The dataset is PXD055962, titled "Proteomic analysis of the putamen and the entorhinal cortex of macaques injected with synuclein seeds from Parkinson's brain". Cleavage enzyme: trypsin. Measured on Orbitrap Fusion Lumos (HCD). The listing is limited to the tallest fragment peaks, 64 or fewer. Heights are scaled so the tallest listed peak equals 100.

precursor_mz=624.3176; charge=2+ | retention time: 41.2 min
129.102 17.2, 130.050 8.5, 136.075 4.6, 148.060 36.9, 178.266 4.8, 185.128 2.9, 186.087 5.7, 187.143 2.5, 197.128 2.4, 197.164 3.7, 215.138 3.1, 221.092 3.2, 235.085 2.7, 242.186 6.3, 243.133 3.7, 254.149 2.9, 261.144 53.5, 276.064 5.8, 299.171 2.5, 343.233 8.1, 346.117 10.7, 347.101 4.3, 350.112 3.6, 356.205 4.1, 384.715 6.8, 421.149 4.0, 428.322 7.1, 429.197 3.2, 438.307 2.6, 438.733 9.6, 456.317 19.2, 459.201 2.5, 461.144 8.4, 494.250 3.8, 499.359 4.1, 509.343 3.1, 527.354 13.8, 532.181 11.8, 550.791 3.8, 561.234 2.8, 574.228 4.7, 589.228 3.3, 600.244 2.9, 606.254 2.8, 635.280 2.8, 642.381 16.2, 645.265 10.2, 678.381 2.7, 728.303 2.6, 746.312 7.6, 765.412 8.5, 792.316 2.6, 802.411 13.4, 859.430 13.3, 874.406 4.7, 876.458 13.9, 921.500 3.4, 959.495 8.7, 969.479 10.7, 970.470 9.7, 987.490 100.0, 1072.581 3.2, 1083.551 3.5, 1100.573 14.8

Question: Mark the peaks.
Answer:
148.060: y1
261.144: y2
606.254: y5
792.316: y7
242.186: b2
343.233: b3
456.317: b4
527.354: b5
642.381: b6
802.411: b7
859.430: b8
987.490: b9
494.250: b9(2+)
1100.573: b10
550.791: b10(2+)
130.050: y1-18
243.133: y2-18
429.197: y4-17
589.228: y5-17
438.307: b4-18
509.343: b5-18
969.479: b9-18
970.470: b9-17
1083.551: b10-17
428.322: a4
499.359: a5
959.495: a9
1072.581: a10
185.128: int(IA)
186.087: int(GQ)
187.143: int(IT-28)
197.128: int(IT-18)
215.138: int(IT)
276.064: int(DC(+57.02))
299.171: int(GQL)
346.117: int(C(+57.02)GQ)
347.101: int(ADC(+57.02))
459.201: int(C(+57.02)GQL)
461.144: int(DC(+57.02)GQ)

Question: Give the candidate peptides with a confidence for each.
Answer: KITIADC(+57.02)GQLE (very high, 99%)

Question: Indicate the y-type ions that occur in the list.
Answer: y1, y2, y5 and y7.